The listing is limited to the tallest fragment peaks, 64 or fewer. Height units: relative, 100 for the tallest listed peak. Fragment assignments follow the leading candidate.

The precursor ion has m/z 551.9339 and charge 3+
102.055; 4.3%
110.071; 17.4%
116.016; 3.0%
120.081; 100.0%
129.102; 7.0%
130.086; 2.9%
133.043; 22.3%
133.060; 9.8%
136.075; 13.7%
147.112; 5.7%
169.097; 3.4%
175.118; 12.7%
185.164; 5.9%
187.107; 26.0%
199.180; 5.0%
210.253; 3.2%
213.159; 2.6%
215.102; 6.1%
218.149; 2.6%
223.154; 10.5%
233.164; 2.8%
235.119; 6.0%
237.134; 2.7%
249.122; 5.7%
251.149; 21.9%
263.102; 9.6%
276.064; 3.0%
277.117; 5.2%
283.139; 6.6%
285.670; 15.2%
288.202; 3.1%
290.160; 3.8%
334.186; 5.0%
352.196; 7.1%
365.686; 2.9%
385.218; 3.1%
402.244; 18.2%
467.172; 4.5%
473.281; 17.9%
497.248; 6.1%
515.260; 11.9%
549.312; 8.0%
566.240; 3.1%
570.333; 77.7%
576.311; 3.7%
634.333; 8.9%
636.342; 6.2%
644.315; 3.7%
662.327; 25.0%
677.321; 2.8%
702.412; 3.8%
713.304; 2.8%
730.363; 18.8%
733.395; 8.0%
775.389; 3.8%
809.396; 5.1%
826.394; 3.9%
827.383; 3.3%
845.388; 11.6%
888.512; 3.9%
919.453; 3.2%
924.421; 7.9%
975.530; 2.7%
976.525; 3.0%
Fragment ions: Imm-H = 110.071; Imm-F = 120.081; Imm-C(cam) = 133.043; Imm-Y = 136.075; internal PA = 169.097; y1 = 175.118; a2 = 223.154; b2 = 251.149; internal FD = 263.102; internal DC[+57.0215] = 276.064; internal PAN = 283.139; y5++ = 285.670; y2 = 288.202; b3-H2O = 334.186; b3 = 352.196; y6++ = 365.686; y3-NH3 = 385.218; y3 = 402.244; y4 = 473.281; b4-H2O = 497.248; b4 = 515.260; y5 = 570.333; a5 = 634.333; b5-H2O = 644.315; b5 = 662.327; y6 = 730.363; b6 = 809.396; y7-H2O = 827.383; y7 = 845.388; b7 = 924.421
What it could be: {"HLTYFFDC[+57.0215]PANLR": "high, 99%"}
Mods: carbamidomethylation on C8
Chemical formula: C76H108N20O20S
Precursor mass error: +1.8 ppm
Explained intensity: 73%
Cleavages seen: 11 of 12
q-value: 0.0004
Termini: one end was not made by the enzyme
Stretches of unproven order: H1-L2

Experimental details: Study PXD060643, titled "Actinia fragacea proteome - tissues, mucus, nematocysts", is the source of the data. The material is from Actinia fragacea. The sample: material: nematocysts; extract: SDT buffer protein extract, trypsin digest. The digest was prepared with trypsin. Instrument = Q Exactive HF.